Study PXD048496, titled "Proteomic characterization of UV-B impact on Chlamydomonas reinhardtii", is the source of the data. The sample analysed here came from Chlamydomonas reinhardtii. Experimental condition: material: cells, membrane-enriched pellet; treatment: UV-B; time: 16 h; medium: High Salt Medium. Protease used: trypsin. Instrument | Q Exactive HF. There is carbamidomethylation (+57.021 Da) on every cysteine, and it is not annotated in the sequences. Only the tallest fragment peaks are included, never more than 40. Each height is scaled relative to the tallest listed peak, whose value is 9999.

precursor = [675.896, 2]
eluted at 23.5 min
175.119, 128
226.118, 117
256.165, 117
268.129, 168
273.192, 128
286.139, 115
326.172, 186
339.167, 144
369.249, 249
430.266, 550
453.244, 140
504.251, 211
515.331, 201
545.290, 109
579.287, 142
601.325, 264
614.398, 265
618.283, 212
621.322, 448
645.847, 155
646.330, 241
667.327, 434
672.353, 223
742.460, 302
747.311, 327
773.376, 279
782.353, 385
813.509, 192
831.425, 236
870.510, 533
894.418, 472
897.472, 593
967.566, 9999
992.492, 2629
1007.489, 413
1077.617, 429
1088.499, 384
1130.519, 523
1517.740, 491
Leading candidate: LAAQPGAQVVLAGR (prob. 99%)
PTMs: none | Molecular formula: C59H103N19O17 | Calculated monoisotopic mass: 1349.7779 Da | Matched intensity: 51% | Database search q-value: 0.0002 | Organism: Chlamydomonas reinhardtii | Precursor neutral mass: 1349.777 Da
Peaks accounted for:
y1	175.119
internal QP	226.118
b3	256.165
internal PGAQV	453.244
y5	515.331
y6	614.398
y7	742.460
y9	870.510
y10	967.566